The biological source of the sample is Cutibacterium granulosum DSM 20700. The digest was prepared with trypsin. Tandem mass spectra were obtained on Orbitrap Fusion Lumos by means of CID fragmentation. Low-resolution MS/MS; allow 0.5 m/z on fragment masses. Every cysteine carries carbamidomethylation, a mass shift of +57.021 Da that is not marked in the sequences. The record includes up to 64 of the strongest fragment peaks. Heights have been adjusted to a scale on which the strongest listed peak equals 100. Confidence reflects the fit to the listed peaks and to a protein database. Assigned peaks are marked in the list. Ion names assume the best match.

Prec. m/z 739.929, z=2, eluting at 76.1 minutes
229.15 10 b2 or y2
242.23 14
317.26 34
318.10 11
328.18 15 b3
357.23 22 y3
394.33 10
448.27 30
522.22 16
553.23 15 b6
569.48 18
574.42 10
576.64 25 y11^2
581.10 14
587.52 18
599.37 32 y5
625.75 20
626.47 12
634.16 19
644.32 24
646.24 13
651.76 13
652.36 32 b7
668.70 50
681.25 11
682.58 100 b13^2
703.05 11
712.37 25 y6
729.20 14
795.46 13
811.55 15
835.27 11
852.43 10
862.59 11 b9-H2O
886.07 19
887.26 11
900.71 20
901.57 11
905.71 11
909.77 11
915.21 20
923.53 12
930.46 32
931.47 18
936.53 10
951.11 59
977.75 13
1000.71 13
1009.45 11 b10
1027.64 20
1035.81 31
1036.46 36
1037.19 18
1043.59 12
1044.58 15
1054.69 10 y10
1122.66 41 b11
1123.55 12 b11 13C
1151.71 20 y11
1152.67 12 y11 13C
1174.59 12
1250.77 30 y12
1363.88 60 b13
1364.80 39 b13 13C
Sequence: LDVPAGVDIEIKLP [very strong]
Mods: none | Calculated monoisotopic mass: 1477.8392 Da | Share of listed intensity explained: 39% | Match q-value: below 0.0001 | Protein: Small ribosomal subunit protein uS10 (rpsJ, U1G9X5) | Residues: 90-103 | Organism: Cutibacterium granulosum